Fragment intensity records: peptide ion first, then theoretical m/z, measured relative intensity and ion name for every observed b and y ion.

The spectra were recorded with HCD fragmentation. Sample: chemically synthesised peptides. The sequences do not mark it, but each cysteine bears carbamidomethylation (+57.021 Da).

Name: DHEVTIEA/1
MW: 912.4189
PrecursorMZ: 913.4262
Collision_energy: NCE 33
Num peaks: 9
219.098 1 y2
253.093 60 b2
332.182 1 y3
382.136 100 b3
433.229 1 y4
481.204 29 b4
582.252 16 b5
695.336 4 b6
824.378 3 b7

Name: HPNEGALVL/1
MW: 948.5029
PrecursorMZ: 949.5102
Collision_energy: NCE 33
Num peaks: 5
235.119 100 b2
606.263 19 b6
719.347 31 b7
812.451 19 y8
818.416 35 b8

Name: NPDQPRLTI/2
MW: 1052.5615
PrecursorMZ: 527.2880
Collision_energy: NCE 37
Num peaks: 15
132.102 14 y1
212.103 11 b2
233.150 10 y2
300.197 1 y5++
327.130 7 b3
455.188 1 b4
470.267 12 y8++
502.335 10 y4
599.388 100 y5
708.342 2 b6
727.446 73 y6
821.426 1 b7
842.473 48 y7
922.474 2 b8
939.526 7 y8

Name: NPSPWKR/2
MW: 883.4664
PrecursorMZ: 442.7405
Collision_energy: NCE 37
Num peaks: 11
175.119 31 y1
212.103 21 b2
293.677 33 y4++
299.135 2 b3
303.214 11 y2
337.193 12 y5++
385.719 11 y6++
489.293 16 y3
586.346 100 y4
673.378 41 y5
770.431 16 y6

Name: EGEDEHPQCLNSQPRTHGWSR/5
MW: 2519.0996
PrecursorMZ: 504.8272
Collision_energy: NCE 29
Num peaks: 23
175.119 2 y1
187.071 8 b2
253.130 2 y4++
262.151 4 y2
332.842 3 y8+++
404.539 10 y10+++
442.553 21 y11+++
448.230 5 y3
450.233 2 y7++
480.248 8 y12+++
498.760 100 y8++
505.252 58 y4
533.592 18 y13+++
562.789 16 y9++
606.305 70 y10++
608.629 41 y15+++
654.315 8 y16+++
663.327 89 y11++
719.869 15 y12++
735.672 11 y18+++
799.884 10 y13++
863.913 3 y14++
912.440 3 y15++

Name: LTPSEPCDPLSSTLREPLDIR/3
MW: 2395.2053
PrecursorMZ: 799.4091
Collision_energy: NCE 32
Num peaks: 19
175.119 8 y1
215.139 7 b2
288.203 100 y2
399.224 1 b4
528.266 1 b5
600.341 1 y10++
613.367 6 y5
643.857 3 y11++
700.399 1 y12++
742.409 1 y6
748.925 70 y13++
785.350 1 b7
806.439 6 y14++
886.454 6 y15++
934.980 70 y16++
999.502 8 y17++
1043.018 14 y18++
1091.544 15 y19++
1496.843 1 y13

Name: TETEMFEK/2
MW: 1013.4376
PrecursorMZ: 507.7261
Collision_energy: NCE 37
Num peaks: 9
147.113 33 y1
231.098 100 b2
276.155 30 y2
332.145 3 b3
423.224 41 y3
554.264 32 y4
683.307 10 y5
784.355 27 y6
913.397 3 y7

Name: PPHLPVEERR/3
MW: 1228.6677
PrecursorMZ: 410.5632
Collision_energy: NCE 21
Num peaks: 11
166.114 11 y2++
175.119 5 y1
195.113 8 b2
230.635 30 y3++
393.217 14 y6++
449.759 10 y7++
518.288 41 y8++
566.815 100 y9++
770.420 10 b7
785.426 2 y6
899.462 2 b8

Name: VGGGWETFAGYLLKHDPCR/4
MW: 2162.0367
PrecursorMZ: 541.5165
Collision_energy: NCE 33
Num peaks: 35
136.074 10 Y immonium
157.097 8 b2
175.119 6 y1
214.119 1 b3
216.605 1 y3++
271.140 1 b4
274.118 1 y4++
335.150 3 y2
342.648 8 y5++
401.210 1 y9+++
406.695 6 y6++
420.217 1 y10+++
432.202 100 y3
443.896 2 y11+++
457.219 5 b5
463.237 8 y7++
492.919 1 y12+++
519.779 12 y8++
547.229 13 y4
586.262 8 b6
601.311 9 y9++
629.822 47 y10++
665.340 52 y11++
684.288 37 y5
687.310 8 b7
738.874 24 y12++
740.385 4 b14++
789.398 24 y13++
812.383 20 y6
834.378 3 b8
853.920 16 y14++
925.467 10 y7
1038.551 5 y8
1258.636 3 y10
1329.673 1 y11

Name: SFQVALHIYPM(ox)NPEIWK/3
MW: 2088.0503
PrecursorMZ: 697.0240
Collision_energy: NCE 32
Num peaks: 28
147.113 32 y1
235.108 91 b2
333.192 100 y2
336.689 9 y5++
363.166 49 b3
392.211 6 b7++
446.276 25 y3
462.235 10 b4
515.755 65 y8++
533.272 14 b5
575.319 5 y4
597.287 7 y9++
672.372 57 y5
722.358 30 y11++
778.900 7 y12++
783.415 26 b7
786.414 25 y6
814.419 19 y13++
863.953 25 y14++
896.499 30 b8
927.982 16 y15++
933.450 9 y7
1030.503 76 y8
1059.562 15 b9
1193.566 41 y9
1306.650 18 y10
1443.709 6 y11
1556.793 1 y12

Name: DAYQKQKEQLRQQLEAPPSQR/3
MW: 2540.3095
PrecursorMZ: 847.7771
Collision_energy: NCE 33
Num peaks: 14
175.119 45 y1
187.071 11 b2
350.135 12 b3
584.315 29 y5
655.352 37 y6
711.894 8 y12++
775.924 30 y13++
784.395 24 y7
840.445 54 y14++
897.479 15 y8
904.492 80 y15++
968.522 100 y16++
1032.569 81 y17++
1096.598 16 y18++

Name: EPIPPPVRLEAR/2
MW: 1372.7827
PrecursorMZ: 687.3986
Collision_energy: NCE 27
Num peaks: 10
175.119 11 y1
227.103 3 b2
246.156 41 y2
437.239 2 b4
517.809 58 y9++
574.351 5 y10++
622.877 100 y11++
1034.611 12 y9
1128.641 25 b10
1199.678 5 b11

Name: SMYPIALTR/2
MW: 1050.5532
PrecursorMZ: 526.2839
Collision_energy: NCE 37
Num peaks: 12
175.119 13 y1
219.080 18 b2
276.167 3 y2
287.190 1 y5++
335.716 16 y6++
382.143 1 b3
389.251 5 y3
417.248 2 y7++
460.288 34 y4
573.372 23 y5
670.425 100 y6
833.488 24 y7